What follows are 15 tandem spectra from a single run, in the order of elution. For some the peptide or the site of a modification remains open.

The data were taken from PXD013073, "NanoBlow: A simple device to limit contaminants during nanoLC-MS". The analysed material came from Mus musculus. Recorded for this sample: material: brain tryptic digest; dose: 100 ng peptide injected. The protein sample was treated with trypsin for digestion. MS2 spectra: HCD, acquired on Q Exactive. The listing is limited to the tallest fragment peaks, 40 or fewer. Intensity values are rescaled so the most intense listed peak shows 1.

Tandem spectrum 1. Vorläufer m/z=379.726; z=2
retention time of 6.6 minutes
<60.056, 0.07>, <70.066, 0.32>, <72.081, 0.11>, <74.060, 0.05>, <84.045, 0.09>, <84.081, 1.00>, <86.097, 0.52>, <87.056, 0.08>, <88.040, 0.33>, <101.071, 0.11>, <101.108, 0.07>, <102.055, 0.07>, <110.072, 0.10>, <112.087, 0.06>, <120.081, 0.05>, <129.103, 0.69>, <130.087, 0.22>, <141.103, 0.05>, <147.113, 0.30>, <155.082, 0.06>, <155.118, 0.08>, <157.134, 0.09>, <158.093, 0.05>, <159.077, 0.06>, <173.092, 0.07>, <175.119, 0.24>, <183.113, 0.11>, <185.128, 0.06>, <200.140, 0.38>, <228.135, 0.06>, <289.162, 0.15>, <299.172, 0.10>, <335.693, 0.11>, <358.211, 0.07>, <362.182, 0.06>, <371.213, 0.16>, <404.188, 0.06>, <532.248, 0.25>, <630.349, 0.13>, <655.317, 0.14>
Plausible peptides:
1. KAESPVK (90%)
Calculated mass: 757.4334 Da; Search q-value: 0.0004
Assignments: 84.081 is imm K-NH3, 129.103 is y1-H2O, 200.140 is b2, 70.066 is imm P, 147.113 is y1, 130.087 is y1-NH3, 371.213 is prec-NH3^2, 630.349 is y6, 183.113 is b2-NH3, 72.081 is imm V, 84.045 is imm E-H2O, 102.055 is imm E, 101.108 is a1

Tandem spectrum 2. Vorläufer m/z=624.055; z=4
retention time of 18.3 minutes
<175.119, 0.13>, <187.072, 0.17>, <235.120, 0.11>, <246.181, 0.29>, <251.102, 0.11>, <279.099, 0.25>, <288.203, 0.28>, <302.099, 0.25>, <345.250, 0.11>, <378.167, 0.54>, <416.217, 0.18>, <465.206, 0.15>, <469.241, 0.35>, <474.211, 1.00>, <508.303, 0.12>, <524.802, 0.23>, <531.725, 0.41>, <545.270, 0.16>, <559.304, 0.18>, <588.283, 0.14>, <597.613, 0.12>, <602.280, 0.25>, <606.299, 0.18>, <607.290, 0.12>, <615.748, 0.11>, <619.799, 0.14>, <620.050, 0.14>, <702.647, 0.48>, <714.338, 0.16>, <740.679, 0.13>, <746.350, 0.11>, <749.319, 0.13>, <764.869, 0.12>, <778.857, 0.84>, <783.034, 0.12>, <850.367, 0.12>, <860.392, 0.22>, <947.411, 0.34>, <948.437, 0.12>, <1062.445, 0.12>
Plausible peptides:
1. RTQSSGQDGRPQEEPHAEDLQK (35%)
Assignments: 778.857 is b14^2, 702.647 is b19^3, 469.241 is y8^2, 860.392 is b8, 714.338 is b13^2, 545.270 is y14^3, 620.050 is prec-NH3^4 13C, 619.799 is prec-NH3^4, 597.613 is b16^3, 783.034 is b21^3
Looks chimeric with: ADDPTM[Oxidation]GEGPDK, 2+, precursor 624.76. Ions: 187.072 is b2, 302.099 is b3, 416.217 is y4, 602.280 is y6, 749.319 is y7, 850.367 is y8, 947.411 is y9, 1062.445 is y10

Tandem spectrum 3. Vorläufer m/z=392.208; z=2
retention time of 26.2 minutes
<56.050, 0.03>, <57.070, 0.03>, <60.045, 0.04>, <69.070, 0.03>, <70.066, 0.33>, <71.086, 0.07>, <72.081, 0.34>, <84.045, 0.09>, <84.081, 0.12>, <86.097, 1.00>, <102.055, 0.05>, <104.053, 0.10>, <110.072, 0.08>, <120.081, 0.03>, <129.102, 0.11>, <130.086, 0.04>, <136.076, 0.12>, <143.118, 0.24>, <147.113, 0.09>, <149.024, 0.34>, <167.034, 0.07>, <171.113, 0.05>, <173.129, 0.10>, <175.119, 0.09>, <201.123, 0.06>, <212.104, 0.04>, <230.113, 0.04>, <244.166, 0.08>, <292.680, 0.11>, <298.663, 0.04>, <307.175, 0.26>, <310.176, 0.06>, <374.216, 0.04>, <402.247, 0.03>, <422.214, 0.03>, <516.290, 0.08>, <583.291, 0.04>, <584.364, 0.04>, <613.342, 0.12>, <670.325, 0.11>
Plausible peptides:
1. ISAAMYK (98%)
Calculated mass: 782.3997 Da; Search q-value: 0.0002
Assignments: 86.097 is imm L/I, 136.076 is imm Y, 84.081 is imm K-NH3, 129.102 is y1-H2O, 670.325 is y6, 173.129 is a2, 104.053 is imm M, 147.113 is y1, 244.166 is a3, 201.123 is b2, 310.176 is y2, 583.291 is y5, 212.104 is SAA-H2O internal, 130.086 is y1-NH3, 60.045 is imm S, 230.113 is SAA internal

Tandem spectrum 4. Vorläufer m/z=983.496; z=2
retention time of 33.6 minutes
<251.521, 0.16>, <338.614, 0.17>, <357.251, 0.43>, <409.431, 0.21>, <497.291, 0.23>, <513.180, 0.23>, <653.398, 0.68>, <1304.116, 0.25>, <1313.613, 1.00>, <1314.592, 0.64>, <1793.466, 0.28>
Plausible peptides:
1. RKPDQTLDEDDPGAAPLK (60%)
Assignments: 1313.613 is b11, 653.398 is y7, 357.251 is y3, 497.291 is b4

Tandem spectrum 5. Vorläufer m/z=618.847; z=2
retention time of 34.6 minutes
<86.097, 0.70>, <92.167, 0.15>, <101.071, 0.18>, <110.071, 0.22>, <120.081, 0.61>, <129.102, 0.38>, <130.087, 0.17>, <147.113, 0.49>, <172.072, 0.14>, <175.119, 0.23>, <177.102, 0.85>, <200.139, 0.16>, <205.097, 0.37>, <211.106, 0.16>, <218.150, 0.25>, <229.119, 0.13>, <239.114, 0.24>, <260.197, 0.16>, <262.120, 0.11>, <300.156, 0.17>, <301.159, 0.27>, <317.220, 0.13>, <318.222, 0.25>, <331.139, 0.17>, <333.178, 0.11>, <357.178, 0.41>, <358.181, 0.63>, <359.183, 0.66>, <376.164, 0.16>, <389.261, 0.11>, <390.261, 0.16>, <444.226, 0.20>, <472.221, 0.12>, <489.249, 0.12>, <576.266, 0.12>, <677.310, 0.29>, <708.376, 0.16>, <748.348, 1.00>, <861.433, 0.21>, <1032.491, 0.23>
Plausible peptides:
1. THTHIVIPYR (45%)
2. KRAEFTVETR (10%)
More than one sequence is compatible with the scan.
Assignments for the leading candidate: 86.097 is imm L/I, 239.114 is b2, 175.119 is y1, 110.071 is imm H
Looks chimeric with: GFGNIATNEDAK, 2+, precursor 618.80. Ions: 147.113 is y1, 205.097 is b2, 218.150 is y2, 262.120 is b3, 333.178 is y3, 376.164 is b4, 489.249 is b5, 576.266 is y5, 677.310 is y6, 748.348 is y7, 861.433 is y8, 1032.491 is y10

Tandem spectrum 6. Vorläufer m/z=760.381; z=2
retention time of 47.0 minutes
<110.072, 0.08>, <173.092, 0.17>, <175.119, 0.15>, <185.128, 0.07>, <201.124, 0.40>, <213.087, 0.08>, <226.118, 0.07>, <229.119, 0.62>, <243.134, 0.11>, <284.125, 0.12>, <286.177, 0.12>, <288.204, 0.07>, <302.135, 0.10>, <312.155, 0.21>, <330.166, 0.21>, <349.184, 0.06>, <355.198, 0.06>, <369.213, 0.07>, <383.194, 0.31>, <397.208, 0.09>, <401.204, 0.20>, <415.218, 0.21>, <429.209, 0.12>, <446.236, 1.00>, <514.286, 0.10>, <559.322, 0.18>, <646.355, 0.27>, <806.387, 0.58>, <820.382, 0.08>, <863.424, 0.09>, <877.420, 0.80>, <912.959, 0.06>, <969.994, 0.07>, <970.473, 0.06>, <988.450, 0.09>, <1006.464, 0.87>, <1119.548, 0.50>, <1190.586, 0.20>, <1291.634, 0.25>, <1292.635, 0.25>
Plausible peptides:
1. VETALEAC[Carbamidomethyl]SLPSSR (99%)
Calculated mass: 1518.7348 Da; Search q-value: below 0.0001
Assignments: 446.236 is y4, 1006.464 is y9, 877.420 is y8, 229.119 is b2, 806.387 is y7, 1119.548 is y10, 201.124 is a2, 383.194 is b4-H2O, 646.355 is y6, 1292.635 is y12 13C, 1291.634 is y12, 330.166 is b3, 312.155 is b3-H2O, 415.218 is ETAL internal, 401.204 is b4, 1190.586 is y11, 559.322 is y5, 173.092 is TA internal, 175.119 is y1, 284.125 is ETA-H2O internal, 429.209 is y4-NH3, 286.177 is TAL internal, 243.134 is LE internal, 514.286 is b5, 302.135 is ETA internal, 988.450 is y9-H2O, 185.128 is AL internal, 349.184 is y3

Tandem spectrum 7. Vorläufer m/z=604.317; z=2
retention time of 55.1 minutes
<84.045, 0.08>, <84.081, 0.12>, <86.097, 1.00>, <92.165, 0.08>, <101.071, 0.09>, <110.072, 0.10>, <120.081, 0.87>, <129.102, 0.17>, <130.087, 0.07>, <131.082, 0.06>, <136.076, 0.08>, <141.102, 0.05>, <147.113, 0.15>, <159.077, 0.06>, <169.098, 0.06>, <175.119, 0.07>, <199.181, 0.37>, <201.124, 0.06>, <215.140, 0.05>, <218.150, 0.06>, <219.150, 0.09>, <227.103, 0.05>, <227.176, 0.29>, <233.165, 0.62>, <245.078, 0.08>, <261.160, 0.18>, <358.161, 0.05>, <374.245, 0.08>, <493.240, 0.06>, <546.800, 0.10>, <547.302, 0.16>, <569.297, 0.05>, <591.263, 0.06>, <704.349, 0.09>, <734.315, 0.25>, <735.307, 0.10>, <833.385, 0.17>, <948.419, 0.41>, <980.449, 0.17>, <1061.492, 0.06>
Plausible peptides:
1. KC[Carbamidomethyl]SRETADLK (40%)
Assignments: 86.097 is imm L/I, 948.419 is b8, 129.102 is y1-H2O, 833.385 is b7, 547.302 is y5, 147.113 is y1, 84.081 is imm K-NH3, 84.045 is imm E-H2O, 130.087 is y1-NH3, 1061.492 is b9

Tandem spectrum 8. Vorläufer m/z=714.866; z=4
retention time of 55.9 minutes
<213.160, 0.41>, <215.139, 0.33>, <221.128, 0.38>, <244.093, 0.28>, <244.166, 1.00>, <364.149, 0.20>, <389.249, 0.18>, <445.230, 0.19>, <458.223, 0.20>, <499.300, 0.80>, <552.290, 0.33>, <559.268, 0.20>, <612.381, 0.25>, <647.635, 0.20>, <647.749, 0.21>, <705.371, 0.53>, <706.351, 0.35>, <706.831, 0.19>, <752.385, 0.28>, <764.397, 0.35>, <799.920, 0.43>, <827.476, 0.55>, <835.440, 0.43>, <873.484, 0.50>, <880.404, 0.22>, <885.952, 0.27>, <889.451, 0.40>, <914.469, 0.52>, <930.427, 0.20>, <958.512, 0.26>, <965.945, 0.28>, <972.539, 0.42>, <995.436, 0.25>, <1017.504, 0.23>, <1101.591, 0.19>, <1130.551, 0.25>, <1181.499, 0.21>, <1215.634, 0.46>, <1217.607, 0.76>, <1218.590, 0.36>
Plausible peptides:
1. VSKDEVQNEGTAAESDSPLKEDGLLPK (90%)
Calculated mass: 2855.4036 Da; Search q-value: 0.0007
Assignments: 244.166 is y2, 914.469 is y18^2, 835.440 is y16^2, 799.920 is y15^2, 764.397 is y14^2, 885.952 is y17^2, 559.268 is b5

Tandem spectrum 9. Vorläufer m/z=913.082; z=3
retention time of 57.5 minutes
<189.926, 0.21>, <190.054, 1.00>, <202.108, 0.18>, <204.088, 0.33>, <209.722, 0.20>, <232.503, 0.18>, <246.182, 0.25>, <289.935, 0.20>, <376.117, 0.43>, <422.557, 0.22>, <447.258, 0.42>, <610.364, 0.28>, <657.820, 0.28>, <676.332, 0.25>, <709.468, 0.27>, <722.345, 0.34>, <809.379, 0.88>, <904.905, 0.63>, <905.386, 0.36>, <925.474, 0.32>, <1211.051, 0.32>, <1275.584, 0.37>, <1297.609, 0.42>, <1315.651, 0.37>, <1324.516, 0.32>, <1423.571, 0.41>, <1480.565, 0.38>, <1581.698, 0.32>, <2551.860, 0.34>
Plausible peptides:
1. [Acetyl]-M[Oxidation]EGYQRPC[Carbamidomethyl]DEVGFNADEAHNIVK (90%)
Calculated mass: 2736.1908 Da; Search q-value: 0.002
Assignments: 190.054 is b1, 376.117 is b3, 1297.609 is y12-NH3, 1423.571 is b11, 1480.565 is b12, 925.474 is y8, 1324.516 is b10, 657.820 is y12^2, 610.364 is y5, 246.182 is y2

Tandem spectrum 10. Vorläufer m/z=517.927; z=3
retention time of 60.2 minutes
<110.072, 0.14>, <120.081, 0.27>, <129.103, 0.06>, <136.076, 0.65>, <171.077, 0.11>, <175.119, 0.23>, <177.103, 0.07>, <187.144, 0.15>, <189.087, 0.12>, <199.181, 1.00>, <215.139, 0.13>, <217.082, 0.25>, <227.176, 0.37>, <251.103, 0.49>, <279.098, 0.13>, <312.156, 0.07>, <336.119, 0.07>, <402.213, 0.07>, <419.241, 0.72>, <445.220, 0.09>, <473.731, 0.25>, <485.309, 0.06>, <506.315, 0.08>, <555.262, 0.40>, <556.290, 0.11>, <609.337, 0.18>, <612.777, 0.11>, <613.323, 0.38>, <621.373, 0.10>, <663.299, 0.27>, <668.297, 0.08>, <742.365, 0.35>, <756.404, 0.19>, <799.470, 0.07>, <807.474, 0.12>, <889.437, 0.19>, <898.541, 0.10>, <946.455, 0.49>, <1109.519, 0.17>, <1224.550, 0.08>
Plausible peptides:
1. ILTDYGFEGHPFR (99%)
Calculated mass: 1550.7518 Da; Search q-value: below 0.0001
Assignments: 199.181 is a2, 419.241 is y3, 136.076 is imm Y, 251.103 is DY-CO internal, 946.455 is y8, 555.262 is y9^2, 613.323 is y5, 227.176 is b2, 742.365 is y6, 120.081 is imm F, 663.299 is y11^2, 473.731 is y8^2, 217.082 is TD internal, 175.119 is y1, 889.437 is y7, 1109.519 is y9, 187.144 is LT-CO internal, 110.072 is imm H, 279.098 is DY internal, 215.139 is LT internal, 189.087 is TD-CO internal, 612.777 is y10^2, 445.220 is y7^2, 1224.550 is y10, 336.119 is DYG internal, 402.213 is y3-NH3

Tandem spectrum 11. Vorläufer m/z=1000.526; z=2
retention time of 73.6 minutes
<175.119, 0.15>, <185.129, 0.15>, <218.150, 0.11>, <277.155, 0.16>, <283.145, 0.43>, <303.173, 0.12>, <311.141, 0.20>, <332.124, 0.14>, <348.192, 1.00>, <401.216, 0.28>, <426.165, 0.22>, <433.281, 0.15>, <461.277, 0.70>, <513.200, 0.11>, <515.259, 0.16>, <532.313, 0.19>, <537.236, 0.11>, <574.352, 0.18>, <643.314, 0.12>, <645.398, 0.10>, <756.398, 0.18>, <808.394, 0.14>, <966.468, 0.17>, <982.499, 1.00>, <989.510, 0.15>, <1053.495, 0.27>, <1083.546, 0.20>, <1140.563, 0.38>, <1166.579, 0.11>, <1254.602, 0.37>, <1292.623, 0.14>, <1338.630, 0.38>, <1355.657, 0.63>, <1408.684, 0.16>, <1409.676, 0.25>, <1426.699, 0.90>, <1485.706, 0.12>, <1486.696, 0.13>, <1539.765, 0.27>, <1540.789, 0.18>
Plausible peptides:
1. ALYLIATNGTPELQNPER (99%)
Calculated mass: 1999.0375 Da; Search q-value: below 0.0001
Assignments: 348.192 is b3, 982.499 is y8, 1426.699 is y13, 461.277 is b4, 1355.657 is y12, 1140.563 is y10, 1338.630 is y12-NH3, 1254.602 is y11, 401.216 is y3, 1539.765 is y14, 1409.676 is y13-NH3, 1083.546 is y9, 756.398 is y6, 515.259 is y4, 1408.684 is y13-H2O, 277.155 is LY internal, 185.129 is b2, 175.119 is y1, 433.281 is a4, 643.314 is y5, 645.398 is b6

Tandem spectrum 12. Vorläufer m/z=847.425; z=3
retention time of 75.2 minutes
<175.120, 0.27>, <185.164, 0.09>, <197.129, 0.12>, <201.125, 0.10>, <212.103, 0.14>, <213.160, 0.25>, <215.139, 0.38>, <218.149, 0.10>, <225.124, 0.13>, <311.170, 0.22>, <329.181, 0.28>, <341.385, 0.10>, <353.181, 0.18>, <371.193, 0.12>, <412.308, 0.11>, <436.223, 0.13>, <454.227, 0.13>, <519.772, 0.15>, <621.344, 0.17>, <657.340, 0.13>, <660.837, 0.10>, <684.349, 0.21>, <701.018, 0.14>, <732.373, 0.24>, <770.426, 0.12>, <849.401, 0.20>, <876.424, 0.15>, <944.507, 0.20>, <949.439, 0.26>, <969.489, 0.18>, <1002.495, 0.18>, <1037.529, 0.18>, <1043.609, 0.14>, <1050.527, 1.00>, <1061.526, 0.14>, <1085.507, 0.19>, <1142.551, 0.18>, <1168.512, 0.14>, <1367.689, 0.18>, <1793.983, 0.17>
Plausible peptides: none found

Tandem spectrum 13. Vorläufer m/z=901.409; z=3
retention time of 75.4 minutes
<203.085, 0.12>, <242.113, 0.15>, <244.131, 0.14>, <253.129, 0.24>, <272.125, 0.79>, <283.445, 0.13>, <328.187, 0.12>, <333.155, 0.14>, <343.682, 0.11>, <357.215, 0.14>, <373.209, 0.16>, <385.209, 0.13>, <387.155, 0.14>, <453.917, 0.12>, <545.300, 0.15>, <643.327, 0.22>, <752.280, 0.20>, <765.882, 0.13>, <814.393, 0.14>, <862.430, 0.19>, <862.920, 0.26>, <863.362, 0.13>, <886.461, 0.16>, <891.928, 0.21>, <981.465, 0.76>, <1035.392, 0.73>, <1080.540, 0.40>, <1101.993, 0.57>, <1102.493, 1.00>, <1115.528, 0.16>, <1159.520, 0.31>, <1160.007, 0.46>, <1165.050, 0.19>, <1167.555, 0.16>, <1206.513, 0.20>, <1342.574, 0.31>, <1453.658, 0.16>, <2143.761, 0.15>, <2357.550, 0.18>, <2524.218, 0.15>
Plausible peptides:
1. GDVIDPYVC[Carbamidomethyl]VEIHGIPADC[Carbamidomethyl]C[Carbamidomethyl]EQR (90%)
Calculated mass: 2701.1935 Da; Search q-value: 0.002
Assignments: 1102.493 is y18^2 13C, 272.125 is b3, 1035.392 is y8, 1101.993 is y18^2, 1342.574 is y11, 1159.520 is y19^2, 752.280 is y5, 244.131 is a3, 357.215 is a4, 385.209 is b4, 328.187 is DVI internal

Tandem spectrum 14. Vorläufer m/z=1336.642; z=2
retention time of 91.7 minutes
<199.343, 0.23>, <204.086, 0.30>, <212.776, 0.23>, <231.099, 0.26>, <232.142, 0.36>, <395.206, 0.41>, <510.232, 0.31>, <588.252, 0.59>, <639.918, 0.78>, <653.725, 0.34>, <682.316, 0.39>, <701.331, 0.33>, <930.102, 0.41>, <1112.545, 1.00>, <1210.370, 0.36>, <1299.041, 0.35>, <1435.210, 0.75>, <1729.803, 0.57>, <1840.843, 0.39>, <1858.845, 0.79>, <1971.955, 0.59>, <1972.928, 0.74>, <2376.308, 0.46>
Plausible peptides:
1. LSEEEILENQDLFLTSEATDYGR (90%)
Calculated mass: 2671.2501 Da; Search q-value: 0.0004
Assignments: 1858.845 is y16, 1972.928 is b17-H2O, 588.252 is b5, 1729.803 is y15, 395.206 is y3, 682.316 is y6, 1840.843 is y16-H2O, 232.142 is y2, 701.331 is b6, 510.232 is y4

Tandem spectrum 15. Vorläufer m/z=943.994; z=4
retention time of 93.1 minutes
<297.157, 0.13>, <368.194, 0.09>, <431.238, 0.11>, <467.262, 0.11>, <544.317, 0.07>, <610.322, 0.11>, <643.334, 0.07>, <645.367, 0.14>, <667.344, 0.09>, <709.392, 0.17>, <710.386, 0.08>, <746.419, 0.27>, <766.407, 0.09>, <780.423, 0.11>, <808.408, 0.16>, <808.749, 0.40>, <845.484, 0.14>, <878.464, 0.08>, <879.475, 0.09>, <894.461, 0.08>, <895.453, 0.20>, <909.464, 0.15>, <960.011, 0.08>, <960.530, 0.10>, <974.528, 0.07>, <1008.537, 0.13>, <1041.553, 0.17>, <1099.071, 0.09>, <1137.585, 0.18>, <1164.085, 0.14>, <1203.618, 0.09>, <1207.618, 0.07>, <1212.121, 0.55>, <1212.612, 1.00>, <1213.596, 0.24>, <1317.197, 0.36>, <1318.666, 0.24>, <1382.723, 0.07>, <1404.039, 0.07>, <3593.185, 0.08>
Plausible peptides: no confident match